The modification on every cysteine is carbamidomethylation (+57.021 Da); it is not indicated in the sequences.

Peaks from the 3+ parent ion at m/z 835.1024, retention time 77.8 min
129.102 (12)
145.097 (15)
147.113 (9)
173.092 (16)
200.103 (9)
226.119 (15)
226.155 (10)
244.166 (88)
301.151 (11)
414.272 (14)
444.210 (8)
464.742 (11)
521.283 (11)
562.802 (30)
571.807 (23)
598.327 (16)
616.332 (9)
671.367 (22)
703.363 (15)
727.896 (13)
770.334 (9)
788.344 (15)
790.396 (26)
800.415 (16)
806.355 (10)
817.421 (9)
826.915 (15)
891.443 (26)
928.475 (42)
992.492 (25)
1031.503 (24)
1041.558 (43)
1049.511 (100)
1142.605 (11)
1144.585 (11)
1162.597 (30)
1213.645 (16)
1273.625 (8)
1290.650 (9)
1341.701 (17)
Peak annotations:
y(1)-H2O 129.102
a(2) 145.097
y(1) 147.113
b(2) 173.092
internal AQ 200.103
b(3)-H2O 226.119
y(2)-H2O 226.155
y(2) 244.166
internal TAQ 301.151
y(4) 414.272
b(5) 444.210
b(9)++ 464.742
b(10)++ 521.283
b(11)-H2O++ 562.802
b(11)++ 571.807
y(6) 616.332
b(7) 671.367
y(7) 703.363
b(14)++ 727.896
y(8) 790.396
b(8) 800.415
y(9) 891.443
b(9) 928.475
y(10) 992.492
y(11)-H2O 1031.503
b(10) 1041.558
y(11) 1049.511
b(11) 1142.605
y(12)-H2O 1144.585
y(12) 1162.597
b(12) 1213.645
y(13)-NH3 1273.625
y(13) 1290.650
b(13) 1341.701
Putative peptide: ATAAEKVEQITAQLGTTSSSDGIPK (0.99)
Modifications: none
Formula: C105H179N29O41
Precursor mass error: +1.6 ppm
Explained intensity: 91%
Cleavages seen: 18 of 24
Measured neutral mass: 2502.285 Da
Order taken from the database: A1-T2, A3-E5, K6-V7, S20-D21, G22-I23

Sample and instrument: The sample derives from Lathyrus oleraceus. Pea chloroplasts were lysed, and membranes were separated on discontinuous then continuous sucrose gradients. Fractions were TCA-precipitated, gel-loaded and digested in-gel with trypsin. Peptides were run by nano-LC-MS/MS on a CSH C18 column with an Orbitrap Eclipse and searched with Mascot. The sample: material: chloroplast membrane fraction; extract: sucrose gradient membrane fraction, in-gel tryptic digest. Digestion: trypsin. The mass spectrometer used for acquisition was Orbitrap Eclipse.